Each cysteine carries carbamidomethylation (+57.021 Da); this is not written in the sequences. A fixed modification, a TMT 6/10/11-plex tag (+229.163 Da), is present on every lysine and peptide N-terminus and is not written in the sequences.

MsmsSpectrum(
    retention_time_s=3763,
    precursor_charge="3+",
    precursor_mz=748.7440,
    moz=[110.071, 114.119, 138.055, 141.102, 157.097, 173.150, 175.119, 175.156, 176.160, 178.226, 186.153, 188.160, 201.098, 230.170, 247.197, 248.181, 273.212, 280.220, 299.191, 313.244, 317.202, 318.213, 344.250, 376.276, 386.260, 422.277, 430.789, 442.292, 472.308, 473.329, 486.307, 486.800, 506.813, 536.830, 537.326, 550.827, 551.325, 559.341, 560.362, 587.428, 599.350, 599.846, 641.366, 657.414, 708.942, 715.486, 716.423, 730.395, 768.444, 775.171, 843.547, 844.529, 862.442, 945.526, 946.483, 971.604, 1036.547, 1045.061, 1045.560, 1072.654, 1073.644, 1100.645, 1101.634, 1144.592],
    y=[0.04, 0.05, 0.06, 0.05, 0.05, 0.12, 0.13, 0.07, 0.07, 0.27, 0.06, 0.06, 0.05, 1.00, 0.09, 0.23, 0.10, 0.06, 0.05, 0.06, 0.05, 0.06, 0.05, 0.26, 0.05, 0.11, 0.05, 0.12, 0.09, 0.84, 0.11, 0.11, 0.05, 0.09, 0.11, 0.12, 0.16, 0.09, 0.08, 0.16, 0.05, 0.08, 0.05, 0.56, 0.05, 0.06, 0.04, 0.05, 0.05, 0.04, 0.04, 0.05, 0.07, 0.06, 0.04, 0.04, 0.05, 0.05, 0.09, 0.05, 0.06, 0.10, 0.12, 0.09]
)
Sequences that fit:
* KQQQEPTCEPSPK - 0.99
PTMs: only the fixed ones; Molecular formula: C88[13C]12H165N22[15N]3O30S; Monoisotopic mass: 2243.2189 Da; Precursor error: -3.9 ppm; Backbone bonds with an ion: 11 of 12; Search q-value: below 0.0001; Source protein: High mobility group protein HMGI-C (Hmga2, P52927); Taxon: Mus musculus; Residues whose order the peaks leave open: C8-E9
What each peak is:
376.276 → y1
473.329 → y2
560.362 → y3
657.414 → y4
946.483 → y6
1144.592 → y8
587.428 → b1
715.486 → b2
843.547 → b3
422.277 → b3^2+
971.604 → b4
486.307 → b4^2+
1100.645 → b5
550.827 → b5^2+
599.350 → b6^2+
768.444 → y5-H2O
641.366 → b7-NH3^2+
1072.654 → a5
230.170 → whole tag
551.325 → b5^2+ M+1

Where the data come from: Organism of origin: Mus musculus. Experimental condition: strain: mouse embryonic fibroblasts; material: cells; medium: 25 mM glucose medium; extract: Fe-NTA phosphopeptide enrichment; mixed genotypes: IRE1 knockout and IRE1 knockout with IRE1-HA re-expression. Protease: trypsin. The measurements used Orbitrap Fusion Lumos as the mass spectrometer and HCD for fragmentation.